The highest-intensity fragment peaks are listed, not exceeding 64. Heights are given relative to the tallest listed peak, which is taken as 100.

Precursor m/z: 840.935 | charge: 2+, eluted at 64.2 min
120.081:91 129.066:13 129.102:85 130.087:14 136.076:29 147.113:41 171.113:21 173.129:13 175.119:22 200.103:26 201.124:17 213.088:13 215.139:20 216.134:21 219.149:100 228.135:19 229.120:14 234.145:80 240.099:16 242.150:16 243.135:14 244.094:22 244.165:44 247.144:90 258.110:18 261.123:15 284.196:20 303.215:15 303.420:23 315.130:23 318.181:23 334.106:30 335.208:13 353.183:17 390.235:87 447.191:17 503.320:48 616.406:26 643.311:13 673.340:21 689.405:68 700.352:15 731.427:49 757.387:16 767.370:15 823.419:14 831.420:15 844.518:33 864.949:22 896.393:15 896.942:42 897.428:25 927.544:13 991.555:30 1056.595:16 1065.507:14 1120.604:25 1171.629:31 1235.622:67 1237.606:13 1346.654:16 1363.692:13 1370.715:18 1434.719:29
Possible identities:
  VFAQDEM(+15.99)IDIIGVSK (99%)
Mods: oxidation on M7; Elemental formula: C74H121N17O25S; Calculated monoisotopic mass: 1679.8440 Da; Bond coverage: 12 of 14; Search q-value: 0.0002; Protein: 60S ribosomal protein L3 (RPL3, A0A2B4SA54); Residues: 211-225; Organism: Stylophora pistillata; Precursor neutral mass: 1679.855 Da
Peak assignments: 120.08 imm F | 129.10 y1-H2O | 130.09 y1-NH3 | 147.11 y1 | 171.11 internal IG | 200.10 internal AQ | 201.12 internal ID-CO | 216.13 y2-H2O | 219.15 a2 | 229.12 internal ID | 234.15 y2 | 244.09 internal QD | 247.14 b2 | 284.20 internal IIG | 315.13 internal AQD | 318.18 b3 | 390.24 y4 | 503.32 y5 | 616.41 y6 | 673.34 y12-H2O^2 | 731.43 y7 | 844.52 y8 | 991.56 y9 | 1056.60 y10-CH4SO | 1120.60 y10 | 1171.63 y11-CH4SO | 1235.62 y11 | 1346.65 y12-NH3 | 1363.69 y12 | 1370.72 y13-CH4SO | 1434.72 y13

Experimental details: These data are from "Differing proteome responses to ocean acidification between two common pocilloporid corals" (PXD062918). The sample under study is from Stylophora pistillata. Conditions of this sample: material: whole body tissue; treatment: seawater pCO2 ~480 ppm (control); time: 62 days; medium: seawater at 28 C; method: Q Exactive HF, label-free. Digestion of the proteins employed trypsin. For these spectra the fragmentation method was HCD.